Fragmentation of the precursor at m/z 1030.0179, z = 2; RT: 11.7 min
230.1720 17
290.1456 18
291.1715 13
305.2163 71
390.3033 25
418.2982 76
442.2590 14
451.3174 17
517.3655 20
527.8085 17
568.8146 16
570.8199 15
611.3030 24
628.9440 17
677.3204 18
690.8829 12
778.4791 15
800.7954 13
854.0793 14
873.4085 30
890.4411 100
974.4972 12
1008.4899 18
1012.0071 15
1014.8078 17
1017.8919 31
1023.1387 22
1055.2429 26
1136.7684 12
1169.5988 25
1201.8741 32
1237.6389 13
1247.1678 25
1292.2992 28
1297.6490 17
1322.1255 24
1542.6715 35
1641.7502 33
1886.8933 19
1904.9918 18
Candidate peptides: {"[+304.2071]-LVSSSEFDQVLMEDR": 0.75}
Precursor neutral mass: 2058.021 Da
Matched peaks: y2+ at 290.15, y7+ at 890.44, y13+ at 1542.67, y14+ at 1641.75, b1+ at 418.30, b2+ at 517.37, b8+ at 1169.60, b9+ at 1297.65, y7-NH3+ at 873.41, a1+ at 390.30, tag ion at 305.22

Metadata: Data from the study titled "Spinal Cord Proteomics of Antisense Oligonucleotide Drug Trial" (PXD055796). Species of origin: Homo sapiens. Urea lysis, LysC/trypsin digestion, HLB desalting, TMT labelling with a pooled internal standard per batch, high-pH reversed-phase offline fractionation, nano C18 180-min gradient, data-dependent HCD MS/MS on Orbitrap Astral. Conditions of this sample: run type: fraction series; material: spinal cord tissue; extract: high-pH reversed-phase peptide fraction; fraction: 60. Enzyme: trypsin. How were the spectra acquired? On Orbitrap Astral, using HCD.